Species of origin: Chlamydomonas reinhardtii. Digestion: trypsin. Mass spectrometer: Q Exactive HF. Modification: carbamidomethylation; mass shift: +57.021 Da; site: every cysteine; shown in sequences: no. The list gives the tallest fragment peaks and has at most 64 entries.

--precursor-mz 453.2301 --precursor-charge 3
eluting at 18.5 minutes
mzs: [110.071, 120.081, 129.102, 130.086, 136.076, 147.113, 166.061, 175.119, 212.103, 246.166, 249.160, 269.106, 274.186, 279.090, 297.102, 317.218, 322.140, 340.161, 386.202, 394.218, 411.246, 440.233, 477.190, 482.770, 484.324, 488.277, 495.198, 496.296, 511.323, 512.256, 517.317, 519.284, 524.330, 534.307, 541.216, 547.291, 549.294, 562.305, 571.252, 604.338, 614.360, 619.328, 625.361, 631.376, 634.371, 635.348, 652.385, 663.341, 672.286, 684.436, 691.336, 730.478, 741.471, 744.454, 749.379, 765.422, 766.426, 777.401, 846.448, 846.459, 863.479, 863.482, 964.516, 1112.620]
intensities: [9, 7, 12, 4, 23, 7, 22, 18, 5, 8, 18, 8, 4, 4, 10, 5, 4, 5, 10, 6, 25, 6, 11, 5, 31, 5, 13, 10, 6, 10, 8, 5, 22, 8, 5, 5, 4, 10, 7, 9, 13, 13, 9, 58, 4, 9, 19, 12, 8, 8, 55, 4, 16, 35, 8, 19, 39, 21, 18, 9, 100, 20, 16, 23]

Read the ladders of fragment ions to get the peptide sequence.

Taking the precursor at m/z 453.2301 with its charge of 3+, we get a neutral mass of 1356.668 Da.

Beginning at water plus a proton (19.018), read the y ions from the C-terminus:
y1 175.119: +156.101 = R
y2 274.186: +99.067 = V
y3 411.246: +137.060 = H
y4 524.330: +113.084 = L/I
y5 652.385: +128.055 = Q
y6 766.426: +114.041 = N
y7 863.482: +97.056 = P
y8 964.516: +101.034 = T
Subtracting the last y ion from MH+: 393.16 = a stretch of undetermined residues

With a proton (1.007) as the starting point, the b ladder from the N-terminus reads:
b1 166.061: +165.054 = H with the terminal +27.99
b2 297.102: +131.041 = M
b4 495.198: +198.096 = a gap that may be P + T (this step gives no order)

b 297.102 plus y 964.516 differs from the neutral mass plus two protons by 97.07 = P

matched_peptide = (+27.99)-HMPTPNQLHVR; calculated_mass = 1356.672 Da. Telling L from I takes more than these masses.

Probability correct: 90%
Annotation: 766.43 = y6, 411.25 = y3, 166.06 = b1, 524.33 = y4, 863.48 = y7, 652.39 = y5, 175.12 = y1, 964.52 = y8, 495.20 = b4, 477.19 = b4-H2O, 297.10 = b2, 110.07 = immonium H, 846.46 = y7-NH3, 269.11 = a2, 394.22 = y3-NH3, 482.77 = y8++, 340.16 = PNQ internal, 274.19 = y2, 279.09 = b2-H2O